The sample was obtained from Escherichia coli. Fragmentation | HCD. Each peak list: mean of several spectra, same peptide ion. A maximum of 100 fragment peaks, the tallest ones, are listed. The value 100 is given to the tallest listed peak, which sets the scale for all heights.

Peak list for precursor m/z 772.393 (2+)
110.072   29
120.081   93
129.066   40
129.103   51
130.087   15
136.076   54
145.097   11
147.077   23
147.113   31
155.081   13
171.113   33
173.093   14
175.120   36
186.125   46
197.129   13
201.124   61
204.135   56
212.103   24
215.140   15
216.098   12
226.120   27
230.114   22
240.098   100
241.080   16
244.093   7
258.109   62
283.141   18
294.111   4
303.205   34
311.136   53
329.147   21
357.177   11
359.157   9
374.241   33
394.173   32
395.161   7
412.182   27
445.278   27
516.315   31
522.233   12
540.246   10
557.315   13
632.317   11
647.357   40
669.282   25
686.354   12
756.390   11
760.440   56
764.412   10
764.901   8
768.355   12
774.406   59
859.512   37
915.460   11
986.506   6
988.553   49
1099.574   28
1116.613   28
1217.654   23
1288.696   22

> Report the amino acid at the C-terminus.
Lysine, i.e. K.

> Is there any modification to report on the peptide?
Yes, this peptide carries cyclisation to pyroglutamate on E1 and oxidation on M9.

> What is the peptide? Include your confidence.
E(-18.01)QATQEVLM(+15.99)AAAVGK (99%)

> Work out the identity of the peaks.
147.113 [y1] | 204.135 [y2] | 303.205 [y3] | 374.241 [y4] | 445.278 [y5] | 516.315 [y6] | 240.098 [b2] | 311.136 [b3] | 412.182 [b4] | 540.246 [b5] | 669.282 [b6] | 768.355 [b7] | 129.103 [y1-H2O] | 130.087 [y1-NH3] | 186.125 [y2-H2O] | 294.111 [b3-NH3] | 394.173 [b4-H2O] | 395.161 [b4-NH3] | 522.233 [b5-H2O] | 212.103 [a2] | 283.141 [a3] | 357.177 [int(QEV)] | 359.157 [int(TQE)]